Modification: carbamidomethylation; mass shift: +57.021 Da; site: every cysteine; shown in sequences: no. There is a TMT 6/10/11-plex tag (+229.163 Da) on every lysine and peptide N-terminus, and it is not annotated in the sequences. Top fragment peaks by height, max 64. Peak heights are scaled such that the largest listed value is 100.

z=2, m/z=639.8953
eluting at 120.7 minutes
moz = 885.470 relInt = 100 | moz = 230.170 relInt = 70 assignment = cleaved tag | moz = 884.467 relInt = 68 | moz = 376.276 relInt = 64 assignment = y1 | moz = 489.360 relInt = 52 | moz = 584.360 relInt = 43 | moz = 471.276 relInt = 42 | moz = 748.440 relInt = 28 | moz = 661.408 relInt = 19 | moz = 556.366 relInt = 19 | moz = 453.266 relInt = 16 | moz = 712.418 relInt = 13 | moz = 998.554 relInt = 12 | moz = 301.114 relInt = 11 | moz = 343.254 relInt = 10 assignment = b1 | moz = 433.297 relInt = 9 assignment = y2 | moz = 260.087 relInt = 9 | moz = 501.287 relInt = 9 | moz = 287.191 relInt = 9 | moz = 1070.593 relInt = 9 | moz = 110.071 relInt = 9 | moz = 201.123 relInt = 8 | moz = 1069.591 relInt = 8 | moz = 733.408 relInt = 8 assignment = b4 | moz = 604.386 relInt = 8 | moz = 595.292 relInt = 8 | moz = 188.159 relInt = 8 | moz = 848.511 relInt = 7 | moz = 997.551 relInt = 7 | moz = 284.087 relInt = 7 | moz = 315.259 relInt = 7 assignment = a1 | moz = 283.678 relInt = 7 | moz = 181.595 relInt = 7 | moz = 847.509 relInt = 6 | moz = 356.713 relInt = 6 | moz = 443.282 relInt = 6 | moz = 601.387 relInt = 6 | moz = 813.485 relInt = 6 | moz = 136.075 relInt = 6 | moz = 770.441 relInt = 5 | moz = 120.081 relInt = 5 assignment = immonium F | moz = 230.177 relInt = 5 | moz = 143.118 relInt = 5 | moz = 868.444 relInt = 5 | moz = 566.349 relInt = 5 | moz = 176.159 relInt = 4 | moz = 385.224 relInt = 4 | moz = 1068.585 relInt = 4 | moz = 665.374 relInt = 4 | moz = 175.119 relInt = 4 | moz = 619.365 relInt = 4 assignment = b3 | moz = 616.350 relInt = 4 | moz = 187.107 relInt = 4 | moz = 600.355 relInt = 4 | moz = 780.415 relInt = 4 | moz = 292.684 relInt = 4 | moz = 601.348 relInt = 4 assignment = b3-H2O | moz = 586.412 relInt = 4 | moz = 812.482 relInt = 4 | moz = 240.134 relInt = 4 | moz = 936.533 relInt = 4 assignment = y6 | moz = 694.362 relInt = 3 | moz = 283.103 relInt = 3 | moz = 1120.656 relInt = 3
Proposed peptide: LFENIGK
Confidence in the match: 0.90
Modified residues: only the fixed ones
Elemental formula: C54[13C]8H101N11[15N]2O15
Share of listed intensity explained: 22%
Bonds covered: 5 of 6
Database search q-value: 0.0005
Neutral mass: 1277.776 Da
Another precursor seems to contribute: GPSLQGDLAVSGDIK [z=3] - b3 471.276, y2 489.360, b4 584.360, y3 604.386, y4 661.408, b5 712.418, y5 748.440, y6 847.509, b7 884.467, b8 997.551, b9 1068.585

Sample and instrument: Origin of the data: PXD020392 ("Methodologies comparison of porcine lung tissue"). Sample organism: Sus scrofa domesticus. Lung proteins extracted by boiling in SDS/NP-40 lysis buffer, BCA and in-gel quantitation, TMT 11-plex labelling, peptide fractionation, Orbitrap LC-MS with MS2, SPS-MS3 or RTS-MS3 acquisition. Experimental condition: material: lung tissue; tmt mix: control and hydrogen sulfide inhalation lung samples; fraction: fraction 4. The enzyme used for digestion was trypsin. Spectra from Orbitrap Fusion Lumos, fragmentation method HCD.